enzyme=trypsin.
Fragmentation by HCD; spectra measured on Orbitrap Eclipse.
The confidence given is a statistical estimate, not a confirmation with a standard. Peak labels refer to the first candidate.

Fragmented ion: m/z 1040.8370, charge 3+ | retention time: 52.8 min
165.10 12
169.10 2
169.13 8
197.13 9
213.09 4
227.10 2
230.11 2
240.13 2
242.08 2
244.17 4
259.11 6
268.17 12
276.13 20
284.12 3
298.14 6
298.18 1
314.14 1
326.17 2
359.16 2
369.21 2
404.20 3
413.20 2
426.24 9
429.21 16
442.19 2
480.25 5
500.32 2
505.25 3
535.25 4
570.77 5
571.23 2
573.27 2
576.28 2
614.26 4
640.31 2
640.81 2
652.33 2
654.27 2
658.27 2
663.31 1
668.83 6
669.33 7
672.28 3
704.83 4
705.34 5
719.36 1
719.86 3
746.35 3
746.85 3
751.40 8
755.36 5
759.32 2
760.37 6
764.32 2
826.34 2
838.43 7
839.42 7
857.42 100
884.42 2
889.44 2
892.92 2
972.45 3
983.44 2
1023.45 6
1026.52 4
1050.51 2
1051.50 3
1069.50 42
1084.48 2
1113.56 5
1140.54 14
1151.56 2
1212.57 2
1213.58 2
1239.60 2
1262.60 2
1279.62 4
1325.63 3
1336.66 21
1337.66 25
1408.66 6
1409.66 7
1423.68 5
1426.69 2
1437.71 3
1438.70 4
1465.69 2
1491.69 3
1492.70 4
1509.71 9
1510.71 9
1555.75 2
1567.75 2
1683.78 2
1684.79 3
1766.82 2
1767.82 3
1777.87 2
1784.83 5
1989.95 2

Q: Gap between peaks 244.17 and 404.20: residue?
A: The two peaks differ by 160.03; this matches cysteine (C) with carbamidomethylation, residue mass 160.03.

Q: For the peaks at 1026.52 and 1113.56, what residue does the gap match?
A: They sit 87.04 apart, and that matches serine (S) (residue mass 87.03).

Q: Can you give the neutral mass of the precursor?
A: Using (m/z − 1.00728) × 3, the mass is 3119.489 Da.

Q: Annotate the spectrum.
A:
244.17 → y_2
404.20 → y_3
505.25 → y_4
576.28 → y_5
663.31 → y_6
760.37 → y_7
857.42 → y_8
429.21 → y_8^2
972.45 → y_9
1069.50 → y_10
535.25 → y_10^2
1140.54 → y_11
570.77 → y_11^2
1239.60 → y_12
1336.66 → y_13
668.83 → y_13^2
1437.71 → y_14
719.36 → y_14^2
276.13 → b_2
573.27 → b_5
1026.52 → b_9
1113.56 → b_10
1325.63 → b_12
1426.69 → b_13
1683.78 → b_15
1784.83 → b_16
892.92 → b_16^2
259.11 → b_2-NH3
1409.66 → b_13-NH3
704.83 → b_13-H2O^2
705.34 → b_13-NH3^2
1766.82 → b_16-H2O
1767.82 → b_16-NH3
884.42 → b_16-NH3^2
169.10 → int PA
169.13 → int PV-CO
197.13 → int PV
213.09 → int PD
227.10 → int PE
230.11 → int TQ
268.17 → int PVA
284.12 → int APD
298.14 → int PAE
298.18 → int TPV
314.14 → int PDT
326.17 → int PEV
359.16 → int TQE
369.21 → int TPVA
413.20 → int PEVS
426.24 → int PAEK
442.19 → int PDTQ
480.25 → int PVAPD
571.23 → int PDTQE
614.26 → int PPSATC(cam)
652.33 → int PAEKPE
672.28 → int PDTQET
669.33 → y_13^2+i
1337.66 → y_13+i
1438.70 → y_14+i
1684.79 → b_15+i

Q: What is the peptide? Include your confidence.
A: FQPAEKPEVSPDTQETPVAPDPPSATC(cam)PK
Estimated confidence: 99%
Next best: nothing close